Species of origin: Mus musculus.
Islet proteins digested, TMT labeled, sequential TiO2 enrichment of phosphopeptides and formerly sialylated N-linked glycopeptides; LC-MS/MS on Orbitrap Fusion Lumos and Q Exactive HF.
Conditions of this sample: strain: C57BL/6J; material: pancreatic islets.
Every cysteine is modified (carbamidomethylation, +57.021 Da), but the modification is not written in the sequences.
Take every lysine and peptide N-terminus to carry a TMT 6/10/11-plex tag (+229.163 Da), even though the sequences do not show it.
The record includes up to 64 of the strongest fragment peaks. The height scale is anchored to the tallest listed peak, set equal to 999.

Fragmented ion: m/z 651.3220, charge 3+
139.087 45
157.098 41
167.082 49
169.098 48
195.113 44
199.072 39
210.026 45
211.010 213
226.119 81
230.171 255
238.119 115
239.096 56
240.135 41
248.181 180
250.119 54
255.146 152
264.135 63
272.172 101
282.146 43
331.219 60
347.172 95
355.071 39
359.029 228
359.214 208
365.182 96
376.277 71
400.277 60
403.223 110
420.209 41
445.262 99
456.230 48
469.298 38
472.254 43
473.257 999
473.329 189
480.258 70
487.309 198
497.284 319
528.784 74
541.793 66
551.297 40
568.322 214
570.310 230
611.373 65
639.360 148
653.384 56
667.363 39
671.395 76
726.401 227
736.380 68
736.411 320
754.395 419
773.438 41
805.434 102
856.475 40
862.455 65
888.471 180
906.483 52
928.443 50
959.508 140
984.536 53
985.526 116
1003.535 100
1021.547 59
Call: ENPPSPPTS[Phospho]PAAPQPR
How sure: almost certain, 98%
Modified residues: phosphorylation on S9
Molecular formula: C79[13C]4H132N22[15N]O29P
Monoisotopic mass: 1950.9403 Da
Bonds covered: 10 of 15
From protein: Swi5-dependent recombination DNA repair protein 1 homolog (Sfr1, Q8BP27)
Organism: Mus musculus
Order not fixed by the main ion series: P6-S9, P13-Q14, P15-R16
What each peak is:
y2	272.172
y4	497.284
y5	568.322
y6	639.360
y7	736.411
b1	359.214
b2	473.257
b3	570.310
b4	667.363
b5	754.395
y2-NH3	255.146
y4-NH3	480.258
y5-NH3	551.297
y8-H3PO4	805.434
y8-H3PO4(2+)	403.223
y9-H3PO4	906.483
y10-H3PO4	1003.535
b2-NH3	456.230
b5-H2O	736.380
a1	331.219
a2	445.262
a5	726.401
int PA	169.098
int PP	195.113
int PQ	226.119
int PAA	240.135
int PPS-H2O	264.135
int PPS	282.146
intact tag	230.171